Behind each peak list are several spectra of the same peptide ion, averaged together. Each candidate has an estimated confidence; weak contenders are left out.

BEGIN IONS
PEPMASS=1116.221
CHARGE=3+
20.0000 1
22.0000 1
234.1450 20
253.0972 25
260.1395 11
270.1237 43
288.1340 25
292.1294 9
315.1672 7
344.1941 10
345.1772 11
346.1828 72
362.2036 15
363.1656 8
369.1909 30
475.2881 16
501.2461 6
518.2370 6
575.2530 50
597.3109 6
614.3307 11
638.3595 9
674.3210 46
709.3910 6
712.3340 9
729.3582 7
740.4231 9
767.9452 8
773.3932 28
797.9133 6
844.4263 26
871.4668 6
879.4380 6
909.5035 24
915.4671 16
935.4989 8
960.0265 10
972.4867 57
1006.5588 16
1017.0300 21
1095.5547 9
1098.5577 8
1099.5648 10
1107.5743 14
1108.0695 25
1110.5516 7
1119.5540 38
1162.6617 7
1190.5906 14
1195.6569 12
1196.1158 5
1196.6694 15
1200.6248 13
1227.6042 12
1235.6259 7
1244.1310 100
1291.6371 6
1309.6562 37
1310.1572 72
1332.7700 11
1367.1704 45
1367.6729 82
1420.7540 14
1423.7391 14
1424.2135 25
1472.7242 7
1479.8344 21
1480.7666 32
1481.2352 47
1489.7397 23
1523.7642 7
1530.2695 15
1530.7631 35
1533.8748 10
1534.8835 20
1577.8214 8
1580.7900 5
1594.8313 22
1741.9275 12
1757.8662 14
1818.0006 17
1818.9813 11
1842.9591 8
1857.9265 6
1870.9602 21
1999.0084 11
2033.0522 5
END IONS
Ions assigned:
260.1395: a_2
270.1237: b_2-18
288.1340: b_2
315.1672: internal TVN
346.1828: y_3
369.1909: b_3-18
501.2461: b_4
518.2370: y_5
575.2530: y_6
597.3109: b_5-17
614.3307: b_5
674.3210: y_7
712.3340: b_6-17
729.3582: b_6
773.3932: y_8
844.4263: y_9
915.4671: y_10
972.4867: y_11
1095.5547: y_23^2+
1110.5516: parent-17^3+
1119.5540: y_12
1190.5906: y_13
1235.6259: y_26-17^2+
1244.1310: y_26^2+
1291.6371: y_14
1309.6562: y_27^2+
1310.1572: y_27^2+ iso1
1367.1704: y_28^2+
1367.6729: y_28^2+ iso1
1472.7242: y_16-17
1489.7397: y_16
1530.2695: y_31^2+
1530.7631: y_31^2+ iso1
1580.7900: y_32^2+
1857.9265: b_17
Rank 1: WTVNLDMPSLSLRGESAPTTAFGAAVVGGDNGR - 99%
Modified residues: none
Elemental formula: C144H228N42O48S
Cleavages seen: 19 of 32
Source protein: Outer membrane protein assembly factor BamB (bamB, P77774)
Residues: 183-215
Organism: Escherichia coli
Residues the ladder does not order: V3-N4, P8-L10, S11-A17, P18-T19, G29-D30, N31-R33

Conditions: Organism(s): Escherichia coli. Which fragmentation method? HCD.